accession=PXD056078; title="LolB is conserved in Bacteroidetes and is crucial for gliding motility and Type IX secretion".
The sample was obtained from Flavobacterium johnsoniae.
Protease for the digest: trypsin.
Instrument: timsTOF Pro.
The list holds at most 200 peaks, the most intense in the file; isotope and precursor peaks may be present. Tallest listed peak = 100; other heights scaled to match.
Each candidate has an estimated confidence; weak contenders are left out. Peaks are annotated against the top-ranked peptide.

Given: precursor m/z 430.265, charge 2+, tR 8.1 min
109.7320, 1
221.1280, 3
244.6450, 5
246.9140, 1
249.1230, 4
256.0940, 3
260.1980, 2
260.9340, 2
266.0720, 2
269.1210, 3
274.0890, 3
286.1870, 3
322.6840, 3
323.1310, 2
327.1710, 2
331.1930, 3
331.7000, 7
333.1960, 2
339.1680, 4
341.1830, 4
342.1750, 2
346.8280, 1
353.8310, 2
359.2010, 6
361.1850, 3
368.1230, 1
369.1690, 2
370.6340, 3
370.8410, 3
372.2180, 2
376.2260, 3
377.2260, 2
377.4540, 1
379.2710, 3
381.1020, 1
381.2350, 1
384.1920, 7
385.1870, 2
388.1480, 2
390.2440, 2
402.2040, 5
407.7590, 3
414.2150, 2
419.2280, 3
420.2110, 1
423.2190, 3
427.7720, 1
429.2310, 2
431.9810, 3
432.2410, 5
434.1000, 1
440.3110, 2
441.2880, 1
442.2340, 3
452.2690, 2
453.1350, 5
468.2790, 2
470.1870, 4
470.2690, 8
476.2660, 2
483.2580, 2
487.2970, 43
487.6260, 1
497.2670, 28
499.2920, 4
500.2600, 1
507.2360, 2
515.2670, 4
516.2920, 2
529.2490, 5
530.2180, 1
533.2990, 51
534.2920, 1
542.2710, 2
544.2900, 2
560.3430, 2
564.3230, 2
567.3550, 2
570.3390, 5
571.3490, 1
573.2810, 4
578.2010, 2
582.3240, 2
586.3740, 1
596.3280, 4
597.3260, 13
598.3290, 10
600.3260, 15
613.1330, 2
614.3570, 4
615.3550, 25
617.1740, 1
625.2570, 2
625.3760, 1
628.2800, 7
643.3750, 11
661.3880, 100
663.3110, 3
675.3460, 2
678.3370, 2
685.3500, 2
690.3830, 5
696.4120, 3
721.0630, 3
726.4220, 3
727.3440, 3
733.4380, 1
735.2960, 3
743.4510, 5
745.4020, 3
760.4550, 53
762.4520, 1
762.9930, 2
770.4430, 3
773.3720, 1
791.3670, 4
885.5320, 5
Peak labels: 260.1980 (y2) | 322.6840 (y6-NH3^2) | 331.1930 (y6^2) | 372.2180 (y7-NH3^2) | 476.2660 (y4) | 499.2920 (b5) | 533.2990 (y5) | 582.3240 (b6-H2O) | 600.3260 (b6) | 643.3750 (y6-H2O) | 661.3880 (y6) | 760.4550 (y7)
Peptide candidates: {"VVKGDTIK": "99%"}
Mods: none
Monoisotopic mass: 858.5175 Da
Share of listed intensity explained: 39%
Bond coverage: 6 of 7
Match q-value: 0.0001
Observed mass: 858.515 Da
Order not shown by the fragments: I7-K8